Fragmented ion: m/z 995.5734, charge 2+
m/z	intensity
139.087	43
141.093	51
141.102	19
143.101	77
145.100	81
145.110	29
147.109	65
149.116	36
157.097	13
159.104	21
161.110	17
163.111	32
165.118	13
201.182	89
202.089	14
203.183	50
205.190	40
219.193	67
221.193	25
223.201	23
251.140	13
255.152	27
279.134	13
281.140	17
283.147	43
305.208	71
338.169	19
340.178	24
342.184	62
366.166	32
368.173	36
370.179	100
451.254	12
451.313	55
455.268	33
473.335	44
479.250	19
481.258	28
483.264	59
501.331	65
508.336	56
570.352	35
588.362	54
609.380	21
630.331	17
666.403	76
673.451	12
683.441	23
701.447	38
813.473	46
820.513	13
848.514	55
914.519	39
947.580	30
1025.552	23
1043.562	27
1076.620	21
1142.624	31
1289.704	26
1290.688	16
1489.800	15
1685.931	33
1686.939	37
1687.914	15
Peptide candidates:
1) [iTRAQ8plex]-PVSLFVETFGTGK[iTRAQ8plex] [99%]
Mods: an iTRAQ 8-plex tag on the N-terminus and an iTRAQ 8-plex tag on K13 | Chemical formula: C79[13C]14H148N20[15N]2O25 | Monoisotopic mass: 1989.1396 Da | Mass error: -3.7 ppm | Backbone bonds with an ion: 11 of 12 | Source protein: S-adenosylmethionine synthase (metK, B0JUH1) | Residues: 329-341 | Species: Microcystis aeruginosa | Neutral mass: 1989.132 Da | Order taken from the database: P1-V2
Peak identities: 451.313 y1+; 508.336 y2+; 609.380 y3+; 666.403 y4+; 813.473 y5+; 914.519 y6+; 1043.562 y7+; 1142.624 y8+; 1289.704 y9+; 1489.800 y11+; 501.331 b2+; 588.362 b3+; 701.447 b4+; 848.514 b5+; 947.580 b6+; 1076.620 b7+; 1025.552 y7-H2O+; 570.352 b3-H2O+; 683.441 b4-H2O+; 473.335 a2+; 673.451 a4+; 820.513 a5+; 305.208 whole tag

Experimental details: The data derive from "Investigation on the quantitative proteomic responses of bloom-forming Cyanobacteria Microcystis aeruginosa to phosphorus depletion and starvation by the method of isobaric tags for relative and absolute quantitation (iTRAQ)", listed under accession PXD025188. Origin (species): Microcystis aeruginosa. The sample: strain: FACHB-905; material: cells; medium: BG-11 with varied phosphorus; time: 7 days; mixed conditions: phosphorus 5.4 mg/L (2 replicates), 0.054 mg/L (3 replicates), 0 mg/L (3 replicates); fraction: SCX fraction 5. Proteins were cut into peptides with trypsin. Recorded with HCD fragmentation (instrument: Q Exactive HF).